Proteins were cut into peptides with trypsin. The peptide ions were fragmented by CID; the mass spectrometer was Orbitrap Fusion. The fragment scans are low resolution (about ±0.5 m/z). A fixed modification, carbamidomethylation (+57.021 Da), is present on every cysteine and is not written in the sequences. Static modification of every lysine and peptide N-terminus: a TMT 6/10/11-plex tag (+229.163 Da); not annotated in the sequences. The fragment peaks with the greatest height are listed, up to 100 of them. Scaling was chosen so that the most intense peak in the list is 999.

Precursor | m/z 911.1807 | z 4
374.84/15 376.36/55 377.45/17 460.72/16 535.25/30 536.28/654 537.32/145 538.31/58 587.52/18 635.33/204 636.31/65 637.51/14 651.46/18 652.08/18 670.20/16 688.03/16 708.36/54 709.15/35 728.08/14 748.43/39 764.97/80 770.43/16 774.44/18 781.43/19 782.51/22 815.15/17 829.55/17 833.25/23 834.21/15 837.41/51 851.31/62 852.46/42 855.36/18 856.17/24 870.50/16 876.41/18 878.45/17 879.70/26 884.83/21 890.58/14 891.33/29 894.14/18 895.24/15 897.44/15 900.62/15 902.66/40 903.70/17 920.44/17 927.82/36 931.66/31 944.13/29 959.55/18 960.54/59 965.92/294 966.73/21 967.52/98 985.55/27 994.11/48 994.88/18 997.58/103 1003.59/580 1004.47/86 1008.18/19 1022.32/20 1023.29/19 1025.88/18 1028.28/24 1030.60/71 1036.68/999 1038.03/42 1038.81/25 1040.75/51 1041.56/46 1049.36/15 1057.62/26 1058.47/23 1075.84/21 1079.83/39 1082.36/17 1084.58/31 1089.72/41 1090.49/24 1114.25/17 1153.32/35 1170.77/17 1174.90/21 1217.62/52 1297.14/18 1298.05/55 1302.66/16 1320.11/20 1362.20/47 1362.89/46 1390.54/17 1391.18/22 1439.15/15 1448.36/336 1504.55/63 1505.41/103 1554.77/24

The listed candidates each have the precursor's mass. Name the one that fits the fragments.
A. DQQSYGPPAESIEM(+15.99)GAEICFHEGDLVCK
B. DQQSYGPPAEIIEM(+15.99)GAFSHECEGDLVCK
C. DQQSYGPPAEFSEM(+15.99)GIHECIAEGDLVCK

B, that is, DQQSYGPPAEIIEM(+15.99)GAFSHECEGDLVCK.

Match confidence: 99%
Labelled peaks: {"376.36": "y1+", "377.45": "y1+ isotope", "536.28": "y2+", "537.32": "y2+ isotope", "635.33": "y3+", "636.31": "y3+ isotope", "748.43": "y4+", "851.31": "b5+", "852.46": "b5+ isotope", "1057.62": "y16++"}